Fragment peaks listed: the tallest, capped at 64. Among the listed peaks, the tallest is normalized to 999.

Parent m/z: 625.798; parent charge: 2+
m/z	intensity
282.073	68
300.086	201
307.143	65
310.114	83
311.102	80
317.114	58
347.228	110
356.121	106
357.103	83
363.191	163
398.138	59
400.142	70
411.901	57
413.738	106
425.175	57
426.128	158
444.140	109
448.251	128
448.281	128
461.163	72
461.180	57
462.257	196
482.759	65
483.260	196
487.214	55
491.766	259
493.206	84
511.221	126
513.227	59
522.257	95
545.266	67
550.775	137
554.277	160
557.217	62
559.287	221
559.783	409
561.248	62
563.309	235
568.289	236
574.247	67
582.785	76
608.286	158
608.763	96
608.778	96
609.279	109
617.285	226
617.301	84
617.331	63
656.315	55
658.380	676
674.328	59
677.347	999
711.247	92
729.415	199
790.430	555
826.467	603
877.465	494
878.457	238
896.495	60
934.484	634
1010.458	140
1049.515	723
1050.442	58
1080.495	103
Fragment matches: 677.347 (y6), 1049.515 (y10), 934.484 (y9), 790.430 (y7), 877.465 (y8), 563.309 (y5), 617.285 (precursor-NH3++), 300.086 (b3-NH3), 448.281 (y4), 347.228 (y3), 444.140 (b5-NH3), 356.121 (b4-H2O), 357.103 (b4-NH3), 461.163 (b5), 574.247 (b6), 557.217 (b6-NH3), 317.114 (b3)
Interpretation: SNDGSLNDTSLK
ID confidence: firm
Other contenders: -
Mods: none
Formula: C49H83N15O23
Theoretical neutral mass: 1249.5786 Da
Backbone bonds with an ion: 8 of 11
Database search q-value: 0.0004

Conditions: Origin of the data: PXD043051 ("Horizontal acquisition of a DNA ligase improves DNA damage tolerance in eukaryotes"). Derived from Adineta vaga. Sample details: material: whole animal soluble protein extract. The protease here was trypsin. The mass spectrometer used for acquisition was timsTOF Pro.